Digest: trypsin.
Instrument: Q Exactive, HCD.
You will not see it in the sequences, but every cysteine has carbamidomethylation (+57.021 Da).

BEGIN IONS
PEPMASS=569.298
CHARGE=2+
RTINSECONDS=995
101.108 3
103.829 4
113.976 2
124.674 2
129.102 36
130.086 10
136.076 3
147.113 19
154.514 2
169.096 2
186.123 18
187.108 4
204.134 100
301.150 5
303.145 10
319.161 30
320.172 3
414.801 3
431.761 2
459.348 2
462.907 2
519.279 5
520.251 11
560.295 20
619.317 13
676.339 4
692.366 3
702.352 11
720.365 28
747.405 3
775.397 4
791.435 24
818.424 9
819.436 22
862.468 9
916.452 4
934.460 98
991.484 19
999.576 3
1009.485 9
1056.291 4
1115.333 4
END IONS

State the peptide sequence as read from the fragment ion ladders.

The neutral mass calculated from the precursor m/z 569.298 and charge 2+ is 1136.581 Da.

y ladder, starting at 19.018 for water plus a proton, read from the C-terminus:
y1 147.113: +128.095 = K
y2 204.134: +57.021 = G
y3 319.161: +115.027 = D
y5 519.279: +200.118 = a gap consistent with L/I + S, or T + V
y? 818.424: +299.145 = a gap consistent with L/I + W
End of the y ladder to MH+: 319.16 = a gap consistent with R + Y

b ions, from the N-terminus, starting at a proton (1.007):
b2 320.172: +319.165 = a gap consistent with R + Y
b4 520.251: +200.079 = a gap consistent with A + E
b5 619.317: +99.066 = V
b6 720.365: +101.048 = T
b7 819.436: +99.071 = V
b8 934.460: +115.024 = D
b9 991.484: +57.024 = G
Whole peptide (MH+, less water) minus the last b ion: 128.09 = K

Result: (319.165 Da)(200.079 Da)VTVDGK, incomplete where a mass is shown.

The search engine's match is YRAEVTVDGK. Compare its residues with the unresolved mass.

The gap of 319.165 is YR, calculated 319.164.
The gap of 200.079 is AE, calculated 200.080.
Peptide mass: 1136.583 Da (calculated).

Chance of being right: 0.99
Marked peaks: 204.13 [y2], 934.46 [b8], 129.10 [y1-H2O], 319.16 [y3], 720.37 [b6], 791.44 [a7], 819.44 [b7], 560.30 [prec-H2O++], 147.11 [y1], 991.48 [b9], 186.12 [y2-H2O], 619.32 [b5], 520.25 [b4], 702.35 [b6-H2O], 130.09 [y1-NH3], 303.15 [b2-NH3], 818.42 [y8], 301.15 [y3-H2O], 519.28 [y5], 187.11 [y2-NH3], 916.45 [b8-H2O], 320.17 [b2], 101.11 [imm K], 136.08 [imm Y]